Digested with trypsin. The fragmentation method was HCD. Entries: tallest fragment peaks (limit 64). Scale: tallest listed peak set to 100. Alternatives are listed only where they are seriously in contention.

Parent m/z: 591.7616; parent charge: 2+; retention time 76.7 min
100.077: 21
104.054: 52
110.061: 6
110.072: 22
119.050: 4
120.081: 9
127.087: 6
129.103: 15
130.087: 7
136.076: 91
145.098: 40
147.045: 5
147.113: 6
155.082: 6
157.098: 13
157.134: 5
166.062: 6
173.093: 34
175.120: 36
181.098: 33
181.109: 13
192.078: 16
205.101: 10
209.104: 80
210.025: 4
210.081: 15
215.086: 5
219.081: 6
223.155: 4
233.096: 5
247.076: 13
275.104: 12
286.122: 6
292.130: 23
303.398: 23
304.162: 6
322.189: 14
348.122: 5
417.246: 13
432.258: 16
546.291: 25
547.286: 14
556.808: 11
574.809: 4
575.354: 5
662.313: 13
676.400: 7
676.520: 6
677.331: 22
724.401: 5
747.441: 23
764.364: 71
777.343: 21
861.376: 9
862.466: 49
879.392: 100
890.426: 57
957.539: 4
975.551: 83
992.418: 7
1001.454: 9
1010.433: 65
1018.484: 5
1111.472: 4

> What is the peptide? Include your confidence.
ATMDSMELER - 0.99

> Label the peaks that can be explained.
  104.054 imm M
  145.098 a2
  155.082 b2-H2O
  173.093 b2
  175.120 y1
  286.122 b3-H2O
  304.162 y2
  348.122 int TMD
  417.246 y3
  546.291 y4
  677.331 y5
  764.364 y6
  861.376 y7-H2O
  879.392 y7
  992.418 y8-H2O
  1010.433 y8
  1111.472 y9

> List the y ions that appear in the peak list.
y1, y2, y3, y4, y5, y6, y7, y8 and y9.

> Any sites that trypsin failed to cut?
No missed sites.

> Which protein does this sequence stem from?
Elongation factor G, mitochondrial (mEFG1, Q9VM33), residues 83 to 92.